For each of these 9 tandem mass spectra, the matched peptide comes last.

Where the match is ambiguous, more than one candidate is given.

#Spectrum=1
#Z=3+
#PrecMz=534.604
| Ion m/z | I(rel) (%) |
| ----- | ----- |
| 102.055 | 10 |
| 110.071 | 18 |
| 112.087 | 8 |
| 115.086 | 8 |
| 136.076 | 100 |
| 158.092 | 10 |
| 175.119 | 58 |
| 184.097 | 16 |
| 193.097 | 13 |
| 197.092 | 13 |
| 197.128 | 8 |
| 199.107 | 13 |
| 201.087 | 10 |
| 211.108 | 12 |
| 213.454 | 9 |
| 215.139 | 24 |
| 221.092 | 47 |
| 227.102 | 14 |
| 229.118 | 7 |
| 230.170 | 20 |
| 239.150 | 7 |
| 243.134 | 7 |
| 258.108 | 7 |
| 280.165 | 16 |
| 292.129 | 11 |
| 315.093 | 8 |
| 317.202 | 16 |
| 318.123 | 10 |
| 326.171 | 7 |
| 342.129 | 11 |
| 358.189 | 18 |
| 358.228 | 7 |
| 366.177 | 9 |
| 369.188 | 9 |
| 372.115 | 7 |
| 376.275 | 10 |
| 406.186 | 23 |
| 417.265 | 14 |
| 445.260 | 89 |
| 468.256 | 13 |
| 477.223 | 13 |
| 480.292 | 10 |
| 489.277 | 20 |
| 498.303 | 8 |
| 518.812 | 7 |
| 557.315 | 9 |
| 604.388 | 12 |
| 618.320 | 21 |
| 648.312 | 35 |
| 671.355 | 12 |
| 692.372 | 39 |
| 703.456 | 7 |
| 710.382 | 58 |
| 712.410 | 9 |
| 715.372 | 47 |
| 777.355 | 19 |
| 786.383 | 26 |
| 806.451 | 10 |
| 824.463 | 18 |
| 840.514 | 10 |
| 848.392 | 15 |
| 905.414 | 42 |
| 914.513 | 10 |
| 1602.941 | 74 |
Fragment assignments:
175.119 y1 +R
489.277 y4 +NTV
618.320 y5 +E
715.372 y6 +P
358.189 y6(2+)
317.202 b1 +[+229.1629]-S
445.260 b2 +Q
671.355 b4 +PE
786.383 b5 +D
158.092 y1-NH3
417.265 a2
342.129 int(PED)
102.055 imm. E
112.087 imm. R-NH3
230.170 tag ion
Proposed sequence: [+229.1629]-SQPEDTPENTVR
Probability: 99%
Other contenders: nothing close
Theoretical neutral mass: 1600.7896 Da | Matched intensity: 30% | Measured neutral mass: 1600.790 Da | Order taken from the database: P3-E4, N9-V11

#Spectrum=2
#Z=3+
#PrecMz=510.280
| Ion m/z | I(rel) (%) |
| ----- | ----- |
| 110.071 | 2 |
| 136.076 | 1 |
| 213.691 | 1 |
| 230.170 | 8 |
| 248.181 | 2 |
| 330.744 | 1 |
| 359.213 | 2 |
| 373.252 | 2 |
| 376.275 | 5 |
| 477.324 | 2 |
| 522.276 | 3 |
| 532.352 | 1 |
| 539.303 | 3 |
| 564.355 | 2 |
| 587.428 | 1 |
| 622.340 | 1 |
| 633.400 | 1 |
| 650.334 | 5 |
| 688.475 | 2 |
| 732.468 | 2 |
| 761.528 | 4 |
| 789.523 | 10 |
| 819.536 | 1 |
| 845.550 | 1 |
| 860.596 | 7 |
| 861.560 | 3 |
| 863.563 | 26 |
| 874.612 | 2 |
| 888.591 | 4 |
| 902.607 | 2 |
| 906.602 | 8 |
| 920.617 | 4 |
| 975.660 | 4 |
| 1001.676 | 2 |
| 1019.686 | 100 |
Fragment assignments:
376.275 y1 +K[+229.1629]
477.324 y2 +T
564.355 y3 +S
359.213 b1 +[+229.1629]-E
522.276 b2 +Y
650.334 b3 +Q
622.340 a3
136.076 imm. Y
230.170 tag ion
Proposed sequence: [+229.1629]-EYQLSDSTK[+229.1629]
Probability: 90%
Other contenders: nothing close
Theoretical neutral mass: 1527.8186 Da | Matched intensity: 13% | Measured neutral mass: 1527.818 Da | Order taken from the database: L4-D6

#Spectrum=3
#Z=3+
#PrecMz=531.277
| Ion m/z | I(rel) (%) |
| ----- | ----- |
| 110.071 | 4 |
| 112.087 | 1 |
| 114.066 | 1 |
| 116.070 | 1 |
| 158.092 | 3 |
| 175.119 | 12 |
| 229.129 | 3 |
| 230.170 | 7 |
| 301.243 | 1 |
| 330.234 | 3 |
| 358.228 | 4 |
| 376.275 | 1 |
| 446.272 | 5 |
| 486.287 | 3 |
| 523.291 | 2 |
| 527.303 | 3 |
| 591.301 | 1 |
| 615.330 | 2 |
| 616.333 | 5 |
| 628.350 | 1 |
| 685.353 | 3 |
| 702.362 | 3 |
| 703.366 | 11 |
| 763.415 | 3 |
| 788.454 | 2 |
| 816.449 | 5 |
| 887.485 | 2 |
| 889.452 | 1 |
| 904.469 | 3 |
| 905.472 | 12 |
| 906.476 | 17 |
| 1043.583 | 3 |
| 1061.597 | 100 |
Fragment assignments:
376.275 y1 +K[+229.1629]
763.415 y5
591.301 b3 +[+229.1629]-VM[+15.9949]D
527.303 b3-CH4SO
628.350 b4-CH4SO
301.243 a1
110.071 imm. H
230.170 tag ion
Proposed sequence: [+229.1629]-VM[+15.9949]DTHGSNEK[+229.1629]
Probability: 90%
Other contenders: nothing close
Theoretical neutral mass: 1590.8078 Da | Matched intensity: 10% | Measured neutral mass: 1590.809 Da | Order taken from the database: V1-D3, T4-H5, G6-E9

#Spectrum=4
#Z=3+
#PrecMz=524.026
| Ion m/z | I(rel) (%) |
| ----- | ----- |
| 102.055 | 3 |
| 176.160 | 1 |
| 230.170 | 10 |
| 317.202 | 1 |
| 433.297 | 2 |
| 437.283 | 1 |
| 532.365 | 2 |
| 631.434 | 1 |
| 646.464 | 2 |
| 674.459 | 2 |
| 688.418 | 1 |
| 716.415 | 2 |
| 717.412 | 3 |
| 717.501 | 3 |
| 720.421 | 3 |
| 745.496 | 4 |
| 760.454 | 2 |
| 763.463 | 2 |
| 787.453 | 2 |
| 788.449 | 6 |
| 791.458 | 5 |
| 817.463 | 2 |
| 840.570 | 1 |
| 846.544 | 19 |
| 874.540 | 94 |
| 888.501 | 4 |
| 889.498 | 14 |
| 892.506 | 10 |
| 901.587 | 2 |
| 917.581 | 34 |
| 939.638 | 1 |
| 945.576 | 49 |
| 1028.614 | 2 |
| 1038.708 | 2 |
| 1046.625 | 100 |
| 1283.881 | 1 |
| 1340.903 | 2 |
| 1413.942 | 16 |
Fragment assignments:
433.297 y2 +GK[+229.1629]
532.365 y3 +V
631.434 y4 +V
1283.881 y8
840.570 b4
939.638 b5 +V
1038.708 b6 +V
230.170 tag ion
Proposed sequence: [+229.1629]-GPVK[+229.1629]VVVGK[+229.1629]
Probability: 90%
Other contenders: nothing close
Theoretical neutral mass: 1569.0586 Da | Matched intensity: 5% | Measured neutral mass: 1569.056 Da | Order taken from the database: P2-K4, G8-K9

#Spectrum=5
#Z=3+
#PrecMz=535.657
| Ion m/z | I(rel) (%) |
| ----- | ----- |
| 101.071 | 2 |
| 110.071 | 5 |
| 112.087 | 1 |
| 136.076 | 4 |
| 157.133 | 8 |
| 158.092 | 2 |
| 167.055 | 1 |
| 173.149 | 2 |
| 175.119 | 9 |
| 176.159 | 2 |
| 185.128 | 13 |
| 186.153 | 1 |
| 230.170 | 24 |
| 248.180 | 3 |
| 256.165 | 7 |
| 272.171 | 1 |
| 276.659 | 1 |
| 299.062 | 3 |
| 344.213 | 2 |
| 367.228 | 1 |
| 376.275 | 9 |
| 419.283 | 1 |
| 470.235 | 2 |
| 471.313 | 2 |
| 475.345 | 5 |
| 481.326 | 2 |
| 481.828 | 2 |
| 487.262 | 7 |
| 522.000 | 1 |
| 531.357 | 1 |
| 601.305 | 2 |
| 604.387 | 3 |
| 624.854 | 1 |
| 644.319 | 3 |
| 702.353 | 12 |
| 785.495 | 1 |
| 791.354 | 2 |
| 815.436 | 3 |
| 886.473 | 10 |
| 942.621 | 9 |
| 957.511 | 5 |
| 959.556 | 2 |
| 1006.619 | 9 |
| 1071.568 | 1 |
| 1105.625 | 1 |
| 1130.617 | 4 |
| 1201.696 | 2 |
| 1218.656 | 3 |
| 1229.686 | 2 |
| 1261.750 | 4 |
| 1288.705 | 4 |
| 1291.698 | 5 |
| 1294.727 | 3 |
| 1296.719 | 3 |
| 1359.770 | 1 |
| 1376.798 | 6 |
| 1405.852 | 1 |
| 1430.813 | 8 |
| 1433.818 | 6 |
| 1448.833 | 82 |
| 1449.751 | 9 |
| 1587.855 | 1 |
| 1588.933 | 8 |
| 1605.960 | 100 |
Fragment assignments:
376.275 y1 +K[+229.1629]
475.345 y2 +V
604.387 y3 +E
481.326 y4(2+) +K[+229.1629]
1261.750 y7 +GNE
344.213 b1 +[+229.1629]-N
644.319 b4 +GNE
1130.617 b6 +K[+229.1629]E
1229.686 b7 +V
1201.696 a7
230.170 tag ion
481.828 y4(2+) M+1
Proposed sequence: [+229.1629]-NGNEK[+229.1629]EVK[+229.1629]
Probability: 90%
Other contenders: nothing close
Theoretical neutral mass: 1603.9502 Da | Matched intensity: 13% | Measured neutral mass: 1603.949 Da | Order taken from the database: G2-E4

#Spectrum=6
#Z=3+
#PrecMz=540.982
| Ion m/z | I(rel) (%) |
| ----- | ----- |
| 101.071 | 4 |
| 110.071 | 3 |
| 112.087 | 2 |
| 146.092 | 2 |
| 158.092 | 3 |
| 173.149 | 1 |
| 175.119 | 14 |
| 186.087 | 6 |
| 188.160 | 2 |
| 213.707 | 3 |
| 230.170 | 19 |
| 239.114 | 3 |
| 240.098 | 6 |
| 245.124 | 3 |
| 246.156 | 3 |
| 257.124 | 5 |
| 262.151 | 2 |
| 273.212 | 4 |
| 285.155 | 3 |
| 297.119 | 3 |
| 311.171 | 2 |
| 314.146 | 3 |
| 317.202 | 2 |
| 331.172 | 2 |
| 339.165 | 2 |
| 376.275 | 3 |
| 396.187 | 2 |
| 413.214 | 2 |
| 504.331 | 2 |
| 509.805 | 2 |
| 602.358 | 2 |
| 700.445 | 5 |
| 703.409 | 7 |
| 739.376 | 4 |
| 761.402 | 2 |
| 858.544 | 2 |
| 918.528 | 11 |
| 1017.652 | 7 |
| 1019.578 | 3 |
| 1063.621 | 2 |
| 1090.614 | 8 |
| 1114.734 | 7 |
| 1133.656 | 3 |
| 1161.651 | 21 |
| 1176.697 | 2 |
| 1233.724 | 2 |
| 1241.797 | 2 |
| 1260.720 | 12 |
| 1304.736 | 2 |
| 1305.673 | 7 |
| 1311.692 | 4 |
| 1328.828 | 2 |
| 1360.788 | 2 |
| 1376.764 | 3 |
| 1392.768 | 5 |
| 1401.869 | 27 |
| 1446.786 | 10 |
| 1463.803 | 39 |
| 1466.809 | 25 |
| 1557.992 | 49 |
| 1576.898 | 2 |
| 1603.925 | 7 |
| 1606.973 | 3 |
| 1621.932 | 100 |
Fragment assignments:
175.119 y1 +R
262.151 y2 +S
602.358 y6
703.409 y7 +T
1304.736 y10 +EK[+229.1629]D
317.202 b1 +[+229.1629]-S
918.528 b4 +EK[+229.1629]D
1019.578 b5 +T
1090.614 b6 +A
1161.651 b7 +A
1260.720 b8 +V
158.092 y1-NH3
245.124 y2-NH3
1133.656 a7
112.087 imm. R-NH3
230.170 tag ion
Proposed sequence: [+229.1629]-SEK[+229.1629]DTAAVVSR
Probability: 99%
Other contenders: nothing close
Theoretical neutral mass: 1619.9248 Da | Matched intensity: 23% | Measured neutral mass: 1619.924 Da | Order taken from the database: E2-D4

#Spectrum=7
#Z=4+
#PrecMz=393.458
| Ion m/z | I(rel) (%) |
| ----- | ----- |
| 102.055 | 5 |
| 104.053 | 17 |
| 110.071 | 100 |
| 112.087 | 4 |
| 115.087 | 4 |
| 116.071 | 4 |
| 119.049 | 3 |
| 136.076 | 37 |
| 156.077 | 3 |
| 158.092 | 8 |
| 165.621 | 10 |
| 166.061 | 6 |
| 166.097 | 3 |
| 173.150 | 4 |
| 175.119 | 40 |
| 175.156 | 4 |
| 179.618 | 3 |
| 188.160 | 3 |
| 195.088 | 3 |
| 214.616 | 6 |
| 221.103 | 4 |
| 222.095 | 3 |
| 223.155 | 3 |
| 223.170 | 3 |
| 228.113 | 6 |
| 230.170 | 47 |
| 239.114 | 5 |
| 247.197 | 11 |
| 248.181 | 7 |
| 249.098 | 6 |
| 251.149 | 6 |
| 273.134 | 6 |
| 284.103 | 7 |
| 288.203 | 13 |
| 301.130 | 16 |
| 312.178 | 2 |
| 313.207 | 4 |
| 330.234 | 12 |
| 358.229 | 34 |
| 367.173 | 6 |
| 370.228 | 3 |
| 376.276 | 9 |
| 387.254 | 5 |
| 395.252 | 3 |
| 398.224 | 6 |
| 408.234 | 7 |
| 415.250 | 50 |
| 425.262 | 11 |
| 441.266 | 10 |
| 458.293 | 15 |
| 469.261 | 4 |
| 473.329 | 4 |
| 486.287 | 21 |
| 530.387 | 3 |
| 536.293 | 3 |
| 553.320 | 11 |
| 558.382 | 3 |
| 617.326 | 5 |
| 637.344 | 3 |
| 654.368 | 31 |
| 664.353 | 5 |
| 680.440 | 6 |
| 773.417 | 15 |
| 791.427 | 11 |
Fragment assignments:
175.119 y1 +R
288.203 y2 +L
425.262 y3 +H
553.320 y4 +Q
654.368 y5 +T
791.427 y6 +H
358.229 b1 +[+229.1629]-Q
415.250 b2 +G
486.287 b3 +A
617.326 b4 +M
158.092 y1-NH3
408.234 y3-NH3
536.293 y4-NH3
637.344 y5-NH3
773.417 y6-H2O
398.224 b2-NH3
469.261 b3-NH3
330.234 a1
387.254 a2
458.293 a3
221.103 int(HT-H2O)
223.155 int(HL-CO)
239.114 int(HT)
251.149 int(HL)
273.134 int(YH-CO)
301.130 int(YH)
367.173 int(HTQ)
104.053 imm. M
110.071 imm. H
112.087 imm. R-NH3
136.076 imm. Y
230.170 tag ion
Proposed sequence: [+229.1629]-QGAMYHTQHLR
Probability: 99%
Other contenders: nothing close
Theoretical neutral mass: 1569.8037 Da | Matched intensity: 79% | Measured neutral mass: 1569.803 Da | Order taken from the database: none

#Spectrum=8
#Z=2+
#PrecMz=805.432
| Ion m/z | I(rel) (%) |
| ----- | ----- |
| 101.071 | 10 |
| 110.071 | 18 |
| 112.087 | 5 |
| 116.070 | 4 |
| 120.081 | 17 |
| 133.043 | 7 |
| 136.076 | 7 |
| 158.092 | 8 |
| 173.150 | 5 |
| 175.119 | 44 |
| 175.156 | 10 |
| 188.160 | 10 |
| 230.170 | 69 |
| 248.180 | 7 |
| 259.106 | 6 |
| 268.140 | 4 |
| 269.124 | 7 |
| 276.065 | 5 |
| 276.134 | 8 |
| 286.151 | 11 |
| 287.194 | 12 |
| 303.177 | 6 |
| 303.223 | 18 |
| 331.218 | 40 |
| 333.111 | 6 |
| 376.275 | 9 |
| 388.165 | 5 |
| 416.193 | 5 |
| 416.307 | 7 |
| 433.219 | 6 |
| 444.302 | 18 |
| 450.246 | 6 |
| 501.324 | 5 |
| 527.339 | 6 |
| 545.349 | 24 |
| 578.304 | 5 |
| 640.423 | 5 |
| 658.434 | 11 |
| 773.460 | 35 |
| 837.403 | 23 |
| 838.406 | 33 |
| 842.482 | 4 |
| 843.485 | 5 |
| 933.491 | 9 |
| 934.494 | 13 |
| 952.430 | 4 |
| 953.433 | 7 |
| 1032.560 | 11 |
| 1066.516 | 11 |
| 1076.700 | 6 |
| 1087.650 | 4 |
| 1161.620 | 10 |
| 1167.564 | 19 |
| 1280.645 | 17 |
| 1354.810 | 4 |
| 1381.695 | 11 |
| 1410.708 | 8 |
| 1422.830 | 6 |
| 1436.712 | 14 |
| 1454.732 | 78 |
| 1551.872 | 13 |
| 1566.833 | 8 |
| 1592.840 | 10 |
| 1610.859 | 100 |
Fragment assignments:
175.119 y1 +R
303.177 y2 +Q
450.246 y3 +F
578.304 y4 +Q
837.403 y6 +C[+57.0215]V
952.430 y7 +D
331.218 b1 +[+229.1629]-T
444.302 b2 +L
545.349 b3 +T
658.434 b4 +I
773.460 b5 +D
933.491 b6 +C[+57.0215]
1032.560 b7 +V
158.092 y1-NH3
286.151 y2-NH3
433.219 y3-NH3
527.339 b3-H2O
640.423 b4-H2O
303.223 a1
416.307 a2
388.165 int(C[+57.0215]VQ)
101.071 imm. Q
112.087 imm. R-NH3
120.081 imm. F
133.043 imm. C(cam)
230.170 tag ion
Proposed sequence: [+229.1629]-TLTIDC[+57.0215]VQFQR
Probability: 99%
Other contenders: nothing close
Theoretical neutral mass: 1608.8497 Da | Matched intensity: 45% | Measured neutral mass: 1608.849 Da | Order taken from the database: none

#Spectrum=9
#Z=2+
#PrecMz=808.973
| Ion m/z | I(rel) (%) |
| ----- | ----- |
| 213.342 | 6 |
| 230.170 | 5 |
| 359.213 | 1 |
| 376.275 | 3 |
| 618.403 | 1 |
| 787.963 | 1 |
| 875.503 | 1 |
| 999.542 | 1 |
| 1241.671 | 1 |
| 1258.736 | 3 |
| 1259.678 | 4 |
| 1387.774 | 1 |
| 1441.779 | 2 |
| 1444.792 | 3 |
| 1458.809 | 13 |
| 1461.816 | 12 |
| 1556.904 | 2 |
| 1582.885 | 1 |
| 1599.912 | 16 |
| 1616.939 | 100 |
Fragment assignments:
376.275 y1 +K[+229.1629]
618.403 y3 +IE
875.503 y5 +QE
1258.736 y8 +NLR
359.213 b1 +[+229.1629]-E
999.542 b6
1241.671 b8 +IE
1616.939 prec
230.170 tag ion
Proposed sequence: [+229.1629]-ENLRQEIEK[+229.1629]
Probability: 90%
Other contenders: nothing close
Theoretical neutral mass: 1615.9299 Da | Matched intensity: 65% | Measured neutral mass: 1615.931 Da | Order taken from the database: N2-R4, Q5-E6, I7-E8

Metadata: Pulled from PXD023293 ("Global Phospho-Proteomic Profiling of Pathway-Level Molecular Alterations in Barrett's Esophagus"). The sample was obtained from Homo sapiens. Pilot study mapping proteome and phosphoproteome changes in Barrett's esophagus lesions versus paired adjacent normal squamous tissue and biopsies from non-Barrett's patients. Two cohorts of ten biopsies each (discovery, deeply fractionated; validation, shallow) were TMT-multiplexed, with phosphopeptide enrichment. Proteins were cut into peptides with trypsin. Measurements were performed with Q Exactive HF-X as the instrument. Fragment m/z values are singly charged equivalents where a charge could be assigned, and as recorded otherwise.